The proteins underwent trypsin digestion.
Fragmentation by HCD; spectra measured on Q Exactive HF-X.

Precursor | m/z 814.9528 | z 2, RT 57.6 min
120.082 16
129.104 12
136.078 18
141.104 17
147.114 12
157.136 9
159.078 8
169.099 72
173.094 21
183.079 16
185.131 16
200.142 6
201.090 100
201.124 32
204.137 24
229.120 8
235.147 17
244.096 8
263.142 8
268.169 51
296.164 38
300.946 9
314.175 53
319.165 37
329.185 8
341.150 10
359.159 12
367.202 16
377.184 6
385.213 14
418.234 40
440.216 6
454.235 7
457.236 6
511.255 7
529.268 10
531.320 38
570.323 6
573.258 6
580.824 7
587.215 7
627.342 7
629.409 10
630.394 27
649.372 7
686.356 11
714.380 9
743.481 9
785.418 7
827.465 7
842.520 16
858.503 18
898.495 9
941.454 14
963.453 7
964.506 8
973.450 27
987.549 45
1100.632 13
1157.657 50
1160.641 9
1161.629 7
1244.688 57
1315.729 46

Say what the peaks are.
147.114,y1
204.137,y2
319.165,y3
418.234,y4
531.320,y5
630.394,y6
743.481,y7
858.503,y8
987.549,y9
1100.632,y10
1157.657,y11
1244.688,y12
1315.729,y13
201.090,b2
314.175,b3
385.213,b4
529.268,b6
129.104,y1-H2O
570.323,y11-H2O++
183.079,b2-H2O
296.164,b3-H2O
367.202,b4-H2O
454.235,b5-H2O
511.255,b6-H2O
173.094,a2
157.136,internal AI-CO
159.078,internal AS
185.131,internal AI
201.124,internal DI-CO
229.120,internal DI
329.185,internal IASG
457.236,internal EDIV

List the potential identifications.
EAIASGIEDIVIVDGK
Posterior probability: 99%

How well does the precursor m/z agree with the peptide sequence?
The error is +14.8 ppm relative to the theoretical m/z of 814.9407.